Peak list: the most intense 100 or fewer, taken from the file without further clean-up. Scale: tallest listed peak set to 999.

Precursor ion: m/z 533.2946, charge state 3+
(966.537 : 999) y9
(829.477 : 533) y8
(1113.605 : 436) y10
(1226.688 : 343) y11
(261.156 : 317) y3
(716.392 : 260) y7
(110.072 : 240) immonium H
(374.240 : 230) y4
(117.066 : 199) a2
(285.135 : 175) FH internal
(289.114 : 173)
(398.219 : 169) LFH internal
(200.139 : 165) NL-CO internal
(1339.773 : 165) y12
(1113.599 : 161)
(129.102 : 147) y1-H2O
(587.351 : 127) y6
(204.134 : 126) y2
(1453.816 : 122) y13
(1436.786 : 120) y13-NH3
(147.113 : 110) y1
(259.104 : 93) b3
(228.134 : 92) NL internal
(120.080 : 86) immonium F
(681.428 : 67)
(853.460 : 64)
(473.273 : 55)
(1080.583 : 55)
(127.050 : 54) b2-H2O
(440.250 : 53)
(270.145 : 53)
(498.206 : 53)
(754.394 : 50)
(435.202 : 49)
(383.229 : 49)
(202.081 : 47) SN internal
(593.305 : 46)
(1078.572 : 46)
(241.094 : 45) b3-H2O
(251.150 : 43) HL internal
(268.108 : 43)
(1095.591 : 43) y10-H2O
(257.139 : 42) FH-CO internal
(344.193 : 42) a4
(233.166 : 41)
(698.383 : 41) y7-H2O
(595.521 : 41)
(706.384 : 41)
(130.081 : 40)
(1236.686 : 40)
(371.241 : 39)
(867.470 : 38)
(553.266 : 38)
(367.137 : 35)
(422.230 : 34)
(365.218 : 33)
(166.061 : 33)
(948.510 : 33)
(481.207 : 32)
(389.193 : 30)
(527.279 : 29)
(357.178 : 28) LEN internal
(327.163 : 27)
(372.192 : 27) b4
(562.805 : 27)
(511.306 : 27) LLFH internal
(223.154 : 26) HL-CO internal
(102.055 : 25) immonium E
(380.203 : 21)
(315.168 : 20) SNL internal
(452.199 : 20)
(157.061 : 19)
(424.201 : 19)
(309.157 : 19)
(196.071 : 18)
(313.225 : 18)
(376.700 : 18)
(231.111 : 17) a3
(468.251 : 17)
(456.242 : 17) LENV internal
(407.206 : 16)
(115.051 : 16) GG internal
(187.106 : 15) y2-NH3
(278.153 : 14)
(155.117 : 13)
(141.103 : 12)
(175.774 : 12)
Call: GSNLLFHLENVLGGK, very high, 99%
PTMs: none
Theoretical neutral mass: 1596.8624 Da
Mass error: -0.3 ppm
Intensity explained: 76%
Bonds covered: 12 of 14
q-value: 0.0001
Neutral mass: 1596.862 Da
Order taken from the database: G1-S2, N10-V11

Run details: Digestion enzyme: trypsin.